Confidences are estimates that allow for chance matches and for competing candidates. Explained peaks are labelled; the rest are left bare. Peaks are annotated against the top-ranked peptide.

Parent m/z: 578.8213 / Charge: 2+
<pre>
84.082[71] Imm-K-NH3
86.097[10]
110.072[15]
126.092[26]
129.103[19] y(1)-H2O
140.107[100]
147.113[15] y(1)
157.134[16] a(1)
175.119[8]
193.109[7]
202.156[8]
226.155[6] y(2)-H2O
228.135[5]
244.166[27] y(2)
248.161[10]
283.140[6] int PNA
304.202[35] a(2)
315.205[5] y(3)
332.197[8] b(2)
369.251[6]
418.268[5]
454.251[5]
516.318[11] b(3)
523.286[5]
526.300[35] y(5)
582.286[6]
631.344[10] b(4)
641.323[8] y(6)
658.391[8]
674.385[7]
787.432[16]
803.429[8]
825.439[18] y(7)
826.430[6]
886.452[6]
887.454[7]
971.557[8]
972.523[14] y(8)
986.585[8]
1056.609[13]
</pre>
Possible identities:
#1 K(+56.03)FK(+56.03)DPNAPK (90%)
PTMs: propionylation on K1 and propionylation on K3; Molecular formula: C54H85N13O15; Calculated monoisotopic mass: 1155.6288 Da; Matched intensity: 50%; Neutral mass: 1155.628 Da; Order taken from the database: P5-N6

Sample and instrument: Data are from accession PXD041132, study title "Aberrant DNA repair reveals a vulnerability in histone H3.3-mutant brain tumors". The sample is from Homo sapiens. Sample details: strain: U2OS; material: cells (histone gel bands from total extract). The digest was prepared with trypsin. Recorded with HCD fragmentation (instrument: Q Exactive HF).